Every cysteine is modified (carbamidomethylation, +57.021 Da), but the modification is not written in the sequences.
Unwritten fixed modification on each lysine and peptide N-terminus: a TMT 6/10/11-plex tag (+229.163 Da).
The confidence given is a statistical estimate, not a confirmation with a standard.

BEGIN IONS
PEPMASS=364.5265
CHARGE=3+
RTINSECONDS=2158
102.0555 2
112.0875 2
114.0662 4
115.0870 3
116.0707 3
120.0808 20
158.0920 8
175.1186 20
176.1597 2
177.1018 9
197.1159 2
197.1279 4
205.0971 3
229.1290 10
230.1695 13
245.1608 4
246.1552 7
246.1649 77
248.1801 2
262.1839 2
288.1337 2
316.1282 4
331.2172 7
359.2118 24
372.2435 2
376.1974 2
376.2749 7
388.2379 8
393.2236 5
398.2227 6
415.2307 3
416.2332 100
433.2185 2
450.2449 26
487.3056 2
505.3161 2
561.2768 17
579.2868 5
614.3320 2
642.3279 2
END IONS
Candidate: EGPEGFAR
Confidence: 99%
Modifications: only the fixed ones
Molecular formula: C45[13C]4H75N12[15N]O15
Precursor mass error: -3.1 ppm
Share of listed intensity explained: 71%
Bonds covered: 7 of 7
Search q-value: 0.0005
Precursor neutral mass: 1090.558 Da
Fragment ions: E immonium at 102.0555; R-NH3 immonium at 112.0875; F immonium at 120.0808; y1-NH3 at 158.0920; y1 at 175.1186; int. GF-CO at 177.1018; y3²⁺ at 197.1159; int. GF at 205.0971; y2-NH3 at 229.1290; intact tag at 230.1695; y2 at 246.1552; a1 at 331.2172; b1 at 359.2118; y3-NH3 at 376.1974; a2 at 388.2379; y3 at 393.2236; b2-H2O at 398.2227; b2 at 416.2332; y4-NH3 at 433.2185; y4 at 450.2449; y5-H2O at 561.2768; y5 at 579.2868; a4 at 614.3320; b4 at 642.3279

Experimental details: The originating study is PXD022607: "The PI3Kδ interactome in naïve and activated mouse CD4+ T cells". The sample derives from Mus musculus. Sample conditions: material: CD4+ T cell blasts; extract: streptavidin affinity purification; mixed: p110δ-AviTag vs control pull-down, unstimulated vs TCR-stimulated. The peptides come from proteins digested with trypsin. The peptide ions were fragmented by HCD; the mass spectrometer was Q Exactive Plus.